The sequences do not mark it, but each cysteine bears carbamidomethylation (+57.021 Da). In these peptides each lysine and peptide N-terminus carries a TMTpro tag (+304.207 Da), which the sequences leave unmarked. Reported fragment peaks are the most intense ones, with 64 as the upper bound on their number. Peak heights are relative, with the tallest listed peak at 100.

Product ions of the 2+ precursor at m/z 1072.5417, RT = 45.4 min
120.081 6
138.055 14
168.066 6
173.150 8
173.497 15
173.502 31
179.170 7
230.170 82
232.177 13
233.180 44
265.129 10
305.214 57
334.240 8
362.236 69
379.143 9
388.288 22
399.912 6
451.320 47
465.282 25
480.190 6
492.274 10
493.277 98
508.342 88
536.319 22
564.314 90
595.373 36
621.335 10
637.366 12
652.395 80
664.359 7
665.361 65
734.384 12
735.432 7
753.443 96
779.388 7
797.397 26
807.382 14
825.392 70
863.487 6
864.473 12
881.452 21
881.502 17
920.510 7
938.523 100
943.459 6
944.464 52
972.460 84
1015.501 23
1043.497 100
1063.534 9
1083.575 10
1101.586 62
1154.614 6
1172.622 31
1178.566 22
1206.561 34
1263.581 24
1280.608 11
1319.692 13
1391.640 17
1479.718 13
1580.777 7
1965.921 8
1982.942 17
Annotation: 120.081: imm F, 305.214: intact tag, 334.240: a1, 362.236: b1, 379.143: CFA internal, 451.320: y1, 465.282: a2, 480.190: ATCF internal, 493.277: b2, 508.342: y2, 536.319: a3, 564.314: b3, 595.373: y3, 637.366: a4, 652.395: y4, 665.361: b4, 735.432: y5-H2O, 753.443: y5, 797.397: a5, 807.382: b5-H2O, 825.392: b5, 863.487: y6-H2O, 864.473: y6-NH3, 881.502: y6, 920.510: y7-H2O, 938.523: y7, 944.464: a6, 972.460: b6, 1015.501: a7, 1043.497: b7, 1063.534: p-H2O 2+, 1083.575: y8-H2O, 1101.586: y8, 1154.614: y9-H2O, 1172.622: y9, 1178.566: a8, 1206.561: b8, 1263.581: b9, 1319.692: y10, 1391.640: b10, 1479.718: y11, 1580.777: y12
Call: GMATCFAYGQTGSGK
Certainty: near certain, 99%
Modified residues: only the fixed ones
Formula: C80[13C]14H148N20[15N]4O28S2
Calculated monoisotopic mass: 2143.0687 Da
Precursor error: +0.0 ppm
Backbone bonds with an ion: 14 of 14
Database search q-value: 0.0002
Order not fixed by the main ion series: none

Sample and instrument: The sample is from Rattus norvegicus. Sample conditions: material: whole brain. Digested with trypsin. Instrument: Orbitrap Fusion, HCD.